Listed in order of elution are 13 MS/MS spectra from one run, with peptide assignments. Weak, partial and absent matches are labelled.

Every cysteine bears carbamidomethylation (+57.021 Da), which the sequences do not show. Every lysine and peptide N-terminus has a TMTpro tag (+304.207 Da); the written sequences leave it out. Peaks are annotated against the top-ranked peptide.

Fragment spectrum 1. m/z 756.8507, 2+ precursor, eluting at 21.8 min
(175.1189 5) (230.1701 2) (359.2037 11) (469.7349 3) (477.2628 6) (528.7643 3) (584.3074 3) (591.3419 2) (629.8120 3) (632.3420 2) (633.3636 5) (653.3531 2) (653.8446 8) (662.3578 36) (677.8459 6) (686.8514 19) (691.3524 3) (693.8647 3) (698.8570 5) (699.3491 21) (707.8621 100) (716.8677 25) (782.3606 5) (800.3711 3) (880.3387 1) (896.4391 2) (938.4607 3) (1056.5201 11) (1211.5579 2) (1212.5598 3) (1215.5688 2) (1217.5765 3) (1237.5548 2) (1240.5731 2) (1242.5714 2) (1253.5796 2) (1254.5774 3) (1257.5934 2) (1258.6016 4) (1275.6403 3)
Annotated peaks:
m/z 707.8621: precursor-H3PO4++
m/z 359.2037: y3
m/z 1056.5201: b7-H3PO4
m/z 477.2628: b2
m/z 633.3636: b3
m/z 782.3606: y7-H3PO4
m/z 175.1189: y1
m/z 469.7349: y8-H3PO4++
m/z 938.4607: y8-H3PO4
m/z 528.7643: b7-H3PO4++
m/z 880.3387: y7
Sequences that fit:
- GDRPPCS[+79.9663]PSR | fairly confident, 90%
Bond coverage: 4 of 9 | Observed mass: 1511.687 Da

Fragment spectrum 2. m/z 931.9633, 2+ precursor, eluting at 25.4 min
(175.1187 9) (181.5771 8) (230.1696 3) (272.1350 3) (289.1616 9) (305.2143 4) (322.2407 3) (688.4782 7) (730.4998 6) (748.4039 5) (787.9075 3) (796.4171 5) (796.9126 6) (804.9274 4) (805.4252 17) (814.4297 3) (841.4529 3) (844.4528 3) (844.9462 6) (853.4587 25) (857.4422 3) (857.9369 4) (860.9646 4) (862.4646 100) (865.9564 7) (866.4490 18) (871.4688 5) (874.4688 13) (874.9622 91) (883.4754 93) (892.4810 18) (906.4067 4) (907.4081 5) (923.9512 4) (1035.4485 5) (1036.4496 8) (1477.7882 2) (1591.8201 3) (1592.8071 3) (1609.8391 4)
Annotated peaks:
m/z 289.1616: y2
m/z 175.1187: y1
m/z 730.4998: b3
m/z 1035.4485: y8-H3PO4
m/z 906.4067: y7-H3PO4
m/z 305.2143: tag ion
m/z 272.1350: y2-NH3
Sequences that fit:
- LRRES[+79.9663]QYQENR | fairly confident, 90%
Bond coverage: 3 of 10 | Observed mass: 1861.912 Da

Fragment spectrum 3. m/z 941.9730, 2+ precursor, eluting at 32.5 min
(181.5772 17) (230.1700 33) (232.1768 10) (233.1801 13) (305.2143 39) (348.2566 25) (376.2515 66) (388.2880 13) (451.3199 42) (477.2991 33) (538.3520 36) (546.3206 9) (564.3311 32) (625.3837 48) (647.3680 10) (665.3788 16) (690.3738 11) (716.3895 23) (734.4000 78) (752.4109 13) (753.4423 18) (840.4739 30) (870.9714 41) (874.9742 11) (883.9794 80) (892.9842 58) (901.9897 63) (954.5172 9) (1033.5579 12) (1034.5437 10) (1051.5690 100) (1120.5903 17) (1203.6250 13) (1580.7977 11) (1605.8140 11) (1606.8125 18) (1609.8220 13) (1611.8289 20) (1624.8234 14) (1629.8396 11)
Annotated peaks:
m/z 1051.5690: y7
m/z 734.4000: b5-H3PO4
m/z 376.2515: b1
m/z 892.9842: precursor-H3PO4++
m/z 625.3837: y3
m/z 451.3199: y1
m/z 305.2143: tag ion
m/z 538.3520: y2
m/z 477.2991: b2
m/z 564.3311: b3
m/z 840.4739: y5
m/z 348.2566: a1
m/z 753.4423: y4
m/z 1120.5903: y8-H3PO4
m/z 665.3788: b4
m/z 1033.5579: y7-H2O
m/z 647.3680: b4-H2O
m/z 1034.5437: y7-NH3
m/z 546.3206: b3-H2O
m/z 954.5172: y6
Sequences that fit:
- ATSTS[+79.9663]PNSQSSK | confident, 99%
Bond coverage: 11 of 11 | Observed mass: 1881.931 Da

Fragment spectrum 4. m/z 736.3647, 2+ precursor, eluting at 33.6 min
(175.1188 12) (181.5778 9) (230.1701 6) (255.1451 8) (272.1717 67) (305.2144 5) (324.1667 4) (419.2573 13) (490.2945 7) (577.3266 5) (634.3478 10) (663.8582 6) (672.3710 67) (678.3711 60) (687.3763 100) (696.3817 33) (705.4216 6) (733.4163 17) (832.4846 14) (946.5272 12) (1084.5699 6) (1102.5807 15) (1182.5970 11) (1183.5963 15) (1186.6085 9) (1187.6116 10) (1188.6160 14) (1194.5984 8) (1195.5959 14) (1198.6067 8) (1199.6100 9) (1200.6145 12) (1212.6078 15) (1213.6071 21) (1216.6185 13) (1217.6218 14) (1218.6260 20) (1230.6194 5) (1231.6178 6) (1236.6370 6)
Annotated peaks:
m/z 687.3763: precursor-H3PO4++
m/z 272.1717: y2
m/z 733.4163: b5
m/z 1102.5807: b9-H3PO4
m/z 832.4846: b6
m/z 419.2573: b1
m/z 175.1188: y1
m/z 946.5272: b7
m/z 634.3478: b4
m/z 255.1451: y2-NH3
m/z 490.2945: b2
m/z 705.4216: a5
m/z 577.3266: b3
m/z 305.2144: tag ion
Sequences that fit:
- NASGVVNSS[+79.9663]PR | fairly confident, 95%
Bond coverage: 9 of 10 | Observed mass: 1470.715 Da

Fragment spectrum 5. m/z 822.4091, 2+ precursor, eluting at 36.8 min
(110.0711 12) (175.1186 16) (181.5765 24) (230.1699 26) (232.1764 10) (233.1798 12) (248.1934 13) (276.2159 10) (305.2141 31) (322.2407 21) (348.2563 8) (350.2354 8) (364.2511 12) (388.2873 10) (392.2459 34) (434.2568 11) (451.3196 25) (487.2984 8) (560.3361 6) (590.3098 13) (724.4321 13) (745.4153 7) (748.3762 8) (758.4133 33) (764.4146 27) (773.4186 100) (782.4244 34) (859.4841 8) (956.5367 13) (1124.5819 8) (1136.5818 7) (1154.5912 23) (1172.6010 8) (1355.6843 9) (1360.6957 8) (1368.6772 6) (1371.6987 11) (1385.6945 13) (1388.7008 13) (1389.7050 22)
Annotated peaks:
m/z 773.4186: precursor-H3PO4++
m/z 392.2459: b1
m/z 305.2141: tag ion
m/z 1154.5912: y12-H3PO4
m/z 175.1186: y1
m/z 364.2511: a1
m/z 487.2984: y4
m/z 745.4153: b5
m/z 560.3361: b3
Sequences that fit:
- SPAGQAS[+79.9663]SSLAQR | tentative, 45%
- SPAGQASSS[+79.9663]LAQR | doubtful, 30%
- SPAGQASS[+79.9663]SLAQR | doubtful, 25%
Same sequence; the site is what is uncertain.
Observed mass: 1642.804 Da

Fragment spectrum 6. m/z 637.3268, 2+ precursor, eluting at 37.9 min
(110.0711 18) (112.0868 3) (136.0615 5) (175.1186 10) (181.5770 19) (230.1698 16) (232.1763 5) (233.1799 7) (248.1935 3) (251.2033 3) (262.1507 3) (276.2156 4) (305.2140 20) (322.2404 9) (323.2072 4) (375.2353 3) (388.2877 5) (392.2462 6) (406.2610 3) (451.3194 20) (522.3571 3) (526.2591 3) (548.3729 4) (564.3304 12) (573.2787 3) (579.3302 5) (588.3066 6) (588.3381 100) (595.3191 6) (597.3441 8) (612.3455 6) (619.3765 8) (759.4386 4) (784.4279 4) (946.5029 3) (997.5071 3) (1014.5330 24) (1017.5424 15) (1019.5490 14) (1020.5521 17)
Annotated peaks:
m/z 588.3381: precursor-H3PO4++
m/z 305.2140: tag ion
m/z 564.3304: b3
m/z 175.1186: y1
m/z 612.3455: y6-H3PO4
m/z 392.2462: b1
m/z 784.4279: y8-H3PO4
m/z 112.0868: imm(R-NH3)
m/z 375.2353: y3
m/z 262.1507: y2
Sequences that fit:
- STAPAS[+79.9663]LSR | confident, 98%
Bond coverage: 5 of 8 | Observed mass: 1272.639 Da

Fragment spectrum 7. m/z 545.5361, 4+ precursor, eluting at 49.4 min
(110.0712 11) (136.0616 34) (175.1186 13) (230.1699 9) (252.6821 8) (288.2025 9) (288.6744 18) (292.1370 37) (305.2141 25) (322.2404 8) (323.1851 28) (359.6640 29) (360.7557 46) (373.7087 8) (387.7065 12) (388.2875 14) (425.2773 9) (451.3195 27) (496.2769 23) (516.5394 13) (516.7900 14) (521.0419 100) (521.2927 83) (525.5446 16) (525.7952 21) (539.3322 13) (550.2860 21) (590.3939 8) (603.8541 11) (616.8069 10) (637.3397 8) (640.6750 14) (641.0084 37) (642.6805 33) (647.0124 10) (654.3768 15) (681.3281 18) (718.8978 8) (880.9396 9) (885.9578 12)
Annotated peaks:
m/z 521.0419: precursor-H3PO4++++
m/z 521.2927: precursor-H3PO4++++ isotope
m/z 360.7557: y3++
m/z 323.1851: b3-H3PO4++
m/z 451.3195: y1
m/z 305.2141: tag ion
m/z 288.6744: b2++
m/z 681.3281: b9-H3PO4++
m/z 654.3768: y8++
m/z 539.3322: y6++
m/z 387.7065: b4-H3PO4++
m/z 603.8541: y7++
m/z 616.8069: b8-H3PO4++
m/z 425.2773: y4++
m/z 718.8978: y9++
m/z 590.3939: y2-NH3
Sequences that fit:
- RDS[+79.9663]ETEVEELRK | confident, 99%
Bond coverage: 8 of 11 | Observed mass: 2178.115 Da

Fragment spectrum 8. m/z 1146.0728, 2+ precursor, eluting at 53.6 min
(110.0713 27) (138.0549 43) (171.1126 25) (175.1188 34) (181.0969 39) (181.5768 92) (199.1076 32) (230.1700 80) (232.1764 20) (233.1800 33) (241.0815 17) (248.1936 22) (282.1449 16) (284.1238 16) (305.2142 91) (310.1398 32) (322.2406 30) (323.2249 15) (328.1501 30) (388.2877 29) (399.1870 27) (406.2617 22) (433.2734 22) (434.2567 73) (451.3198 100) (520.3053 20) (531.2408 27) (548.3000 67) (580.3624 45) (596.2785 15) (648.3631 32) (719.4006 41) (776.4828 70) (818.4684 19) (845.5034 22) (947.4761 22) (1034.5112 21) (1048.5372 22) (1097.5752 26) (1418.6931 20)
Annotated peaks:
m/z 451.3198: y1
m/z 305.2142: tag ion
m/z 434.2567: b1
m/z 776.4828: y4
m/z 548.3000: b2
m/z 580.3624: y2
m/z 947.4761: b6
m/z 406.2617: a1
m/z 845.5034: y5-H3PO4
m/z 1034.5112: b7
m/z 520.3053: a2
Sequences that fit:
- ENPSSQSTVNS[+79.9663]PVEK | fairly confident, 95%
Bond coverage: 7 of 14 | Observed mass: 2290.131 Da

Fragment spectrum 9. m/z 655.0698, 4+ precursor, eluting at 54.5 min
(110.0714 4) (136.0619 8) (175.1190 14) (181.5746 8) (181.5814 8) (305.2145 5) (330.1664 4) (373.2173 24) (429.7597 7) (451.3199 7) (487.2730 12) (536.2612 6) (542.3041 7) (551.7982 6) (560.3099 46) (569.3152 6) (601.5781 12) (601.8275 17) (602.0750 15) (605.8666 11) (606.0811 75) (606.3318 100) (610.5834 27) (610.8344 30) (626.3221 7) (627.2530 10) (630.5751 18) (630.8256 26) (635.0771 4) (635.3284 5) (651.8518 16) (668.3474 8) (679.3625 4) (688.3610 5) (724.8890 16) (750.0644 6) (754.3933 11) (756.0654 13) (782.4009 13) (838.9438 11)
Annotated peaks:
m/z 560.3099: y11-H3PO4++
m/z 630.8256: precursor-H3PO4++++ isotope
m/z 373.2173: b4-H3PO4++
m/z 630.5751: precursor-H3PO4++++
m/z 651.8518: b9-H3PO4++
m/z 724.8890: y14-H3PO4++
m/z 175.1190: y1
m/z 782.4009: y15-H3PO4++
m/z 487.2730: b6-H3PO4++
m/z 838.9438: y16-H3PO4++
m/z 668.3474: y13-H3PO4++
m/z 429.7597: b5-H3PO4++
m/z 542.3041: y6-H3PO4
m/z 536.2612: b6++
m/z 305.2145: tag ion
m/z 110.0714: imm(H)
m/z 679.3625: y7-H3PO4
m/z 330.1664: internal TLD
Sequences that fit:
- RS[+79.9663]NTLDITDGRINHGGS[+79.9663]LAR | tentative, 50%
- RSNT[+79.9663]LDITDGRINHGGS[+79.9663]LAR | doubtful, 35%
Same sequence; the site is what is uncertain.
Observed mass: 2616.250 Da

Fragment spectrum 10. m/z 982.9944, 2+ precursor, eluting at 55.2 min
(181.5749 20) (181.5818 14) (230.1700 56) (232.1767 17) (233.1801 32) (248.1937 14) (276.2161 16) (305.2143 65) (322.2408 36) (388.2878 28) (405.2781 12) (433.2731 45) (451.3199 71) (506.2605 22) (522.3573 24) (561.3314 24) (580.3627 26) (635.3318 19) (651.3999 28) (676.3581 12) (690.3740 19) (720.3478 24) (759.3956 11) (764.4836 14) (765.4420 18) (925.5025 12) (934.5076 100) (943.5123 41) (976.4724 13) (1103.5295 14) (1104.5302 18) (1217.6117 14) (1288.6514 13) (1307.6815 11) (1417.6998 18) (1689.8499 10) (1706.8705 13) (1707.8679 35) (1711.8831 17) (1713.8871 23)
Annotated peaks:
m/z 451.3199: y1
m/z 305.2143: tag ion
m/z 433.2731: b1
m/z 651.3999: y3
m/z 580.3627: y2
m/z 561.3314: b2
m/z 690.3740: b3
m/z 1104.5302: b7-H3PO4 isotope
m/z 764.4836: y4
m/z 1103.5295: b7-H3PO4
m/z 405.2781: a1
m/z 759.3956: b4-H3PO4
Sequences that fit:
- QQES[+79.9663]SEQLAEK | leaning, 75%
- QQESS[+79.9663]EQLAEK | doubtful, 25%
Same sequence; the site is what is uncertain.
Observed mass: 1963.974 Da

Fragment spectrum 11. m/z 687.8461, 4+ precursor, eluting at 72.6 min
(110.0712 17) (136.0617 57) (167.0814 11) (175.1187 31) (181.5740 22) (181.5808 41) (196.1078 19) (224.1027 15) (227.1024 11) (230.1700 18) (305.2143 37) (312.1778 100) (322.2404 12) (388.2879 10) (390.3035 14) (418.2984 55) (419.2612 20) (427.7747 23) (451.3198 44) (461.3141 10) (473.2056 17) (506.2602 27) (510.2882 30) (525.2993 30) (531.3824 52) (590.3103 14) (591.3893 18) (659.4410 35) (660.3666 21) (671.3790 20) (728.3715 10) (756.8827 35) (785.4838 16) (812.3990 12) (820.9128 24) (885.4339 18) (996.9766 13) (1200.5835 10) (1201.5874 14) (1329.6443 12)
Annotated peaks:
m/z 312.1778: y2
m/z 418.2984: b1
m/z 531.3824: b2
m/z 305.2143: tag ion
m/z 659.4410: b3
m/z 175.1187: y1
m/z 110.0712: imm(H)
m/z 785.4838: b5-H3PO4
m/z 390.3035: a1
Sequences that fit:
- LLQGS[+79.9663]PEQGEAVTRTELQDHR | fairly confident, 85%
Bond coverage: 5 of 20 | Observed mass: 2747.355 Da

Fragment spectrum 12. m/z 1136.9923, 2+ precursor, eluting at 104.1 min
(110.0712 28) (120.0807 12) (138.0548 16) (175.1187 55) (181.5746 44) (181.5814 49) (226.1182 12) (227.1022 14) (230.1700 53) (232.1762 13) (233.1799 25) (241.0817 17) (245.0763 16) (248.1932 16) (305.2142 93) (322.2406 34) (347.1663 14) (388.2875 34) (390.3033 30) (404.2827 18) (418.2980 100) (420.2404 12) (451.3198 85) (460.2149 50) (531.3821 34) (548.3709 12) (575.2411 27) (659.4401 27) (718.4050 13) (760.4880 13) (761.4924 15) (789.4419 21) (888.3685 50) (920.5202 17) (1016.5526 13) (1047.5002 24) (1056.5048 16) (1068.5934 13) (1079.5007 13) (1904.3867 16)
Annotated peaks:
m/z 418.2980: b1
m/z 305.2142: tag ion
m/z 175.1187: y1
m/z 460.2149: y4-CH4SO
m/z 888.3685: y8-CH4SO
m/z 531.3821: b2
m/z 390.3033: a1
m/z 575.2411: y5-CH4SO
m/z 659.4401: b3
m/z 920.5202: b5
m/z 760.4880: b4
m/z 120.0807: imm(F)
Sequences that fit:
- LLQTCFSS[+79.9663]PTDDSM[+15.9949]DR | doubtful, 30%
- LLQTCFSSPTDDS[+79.9663]M[+15.9949]DR | doubtful, 30%
- LLQTCFS[+79.9663]SPTDDSM[+15.9949]DR | doubtful, 20%
- LLQTCFSSPT[+79.9663]DDSM[+15.9949]DR | doubtful, 10%
Same sequence; the site is what is uncertain.
Observed mass: 2271.970 Da

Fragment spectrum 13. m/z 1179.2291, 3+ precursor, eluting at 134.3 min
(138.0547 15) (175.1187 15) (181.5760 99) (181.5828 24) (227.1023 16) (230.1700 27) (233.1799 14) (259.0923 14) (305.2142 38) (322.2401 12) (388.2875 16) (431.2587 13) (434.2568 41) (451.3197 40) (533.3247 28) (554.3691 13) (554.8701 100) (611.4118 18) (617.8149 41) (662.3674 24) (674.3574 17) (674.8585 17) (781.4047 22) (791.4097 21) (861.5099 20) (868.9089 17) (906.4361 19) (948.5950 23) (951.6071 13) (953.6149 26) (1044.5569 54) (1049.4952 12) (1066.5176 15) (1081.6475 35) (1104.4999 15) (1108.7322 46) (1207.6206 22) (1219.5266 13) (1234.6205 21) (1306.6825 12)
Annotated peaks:
m/z 1044.5569: y9
m/z 617.8149: b8++
m/z 305.2142: tag ion
m/z 781.4047: b11++
m/z 1207.6206: y10
m/z 1234.6205: b8
m/z 861.5099: b5
m/z 674.8585: b9++ isotope
m/z 674.3574: b9++
m/z 175.1187: y1
m/z 1066.5176: b17-H3PO4++
m/z 431.2587: b5++
m/z 1306.6825: y11
Sequences that fit:
- RATLDEEDLVDSLS[+79.9663]EGDVYPNGLQVNFR | tentative, 50%
- RATLDEEDLVDS[+79.9663]LSEGDVYPNGLQVNFR | tentative, 40%
Same sequence; the site is what is uncertain.
Observed mass: 3534.665 Da

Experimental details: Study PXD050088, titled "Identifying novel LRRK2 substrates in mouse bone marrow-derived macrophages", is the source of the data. Source species: Mus musculus. The study asks how the Parkinson's disease-linked LRRK2 G2019S variant, and a kinase-dead D1994A mutant, change LRRK2 substrate phosphorylation in mouse bone marrow-derived macrophages after lysosomal damage. Wild-type and mutant macrophages, untreated or treated with LLOMe, were compared by TMTpro 16-plex proteomics and phosphoproteomics with four replicates per condition. Sample conditions: material: bone marrow-derived macrophages. Digestion: trypsin. Spectra were recorded on Orbitrap Eclipse using HCD fragmentation.